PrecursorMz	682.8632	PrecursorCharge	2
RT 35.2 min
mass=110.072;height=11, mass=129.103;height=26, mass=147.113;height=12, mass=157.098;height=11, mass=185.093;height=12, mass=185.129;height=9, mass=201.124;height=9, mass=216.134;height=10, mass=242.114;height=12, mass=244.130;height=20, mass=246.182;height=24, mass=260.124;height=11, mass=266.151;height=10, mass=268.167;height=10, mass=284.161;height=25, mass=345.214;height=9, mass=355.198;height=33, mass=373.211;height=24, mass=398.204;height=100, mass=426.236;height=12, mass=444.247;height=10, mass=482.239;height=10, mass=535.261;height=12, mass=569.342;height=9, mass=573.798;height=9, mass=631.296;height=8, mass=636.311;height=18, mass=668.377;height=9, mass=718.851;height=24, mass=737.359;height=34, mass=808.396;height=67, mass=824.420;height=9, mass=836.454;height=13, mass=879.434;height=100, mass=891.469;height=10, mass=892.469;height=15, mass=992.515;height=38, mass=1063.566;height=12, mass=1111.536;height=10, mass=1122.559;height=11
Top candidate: LSTALAATTHPGPQ, probability 0.99
Modified residues: none
Calculated mass: 1363.7096 Da
Precursor mass error: +1.7 ppm
From protein: von Willebrand factor C and EGF domain-containing protein (VWCE, Q96DN2)
Position in protein: 928-941
Taxon: Homo sapiens
Measured neutral mass: 1363.712 Da
Order not fixed by the main ion series: L1-S2, T3-A4, P11-G12, P13-Q14
Marked peaks: 244.130 = y2, 398.204 = y4, 535.261 = y5, 636.311 = y6, 737.359 = y7, 808.396 = y8, 879.434 = y9, 992.515 = y10, 201.124 = b2, 373.211 = b4, 573.798 = y12-H2O^2, 284.161 = b3-H2O, 355.198 = b4-H2O, 345.214 = a4, 185.129 = internal AL, 242.114 = internal STA-H2O, 260.124 = internal STA, 110.072 = H immonium

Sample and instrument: The sample originates from Homo sapiens. The spectra were recorded with HCD fragmentation.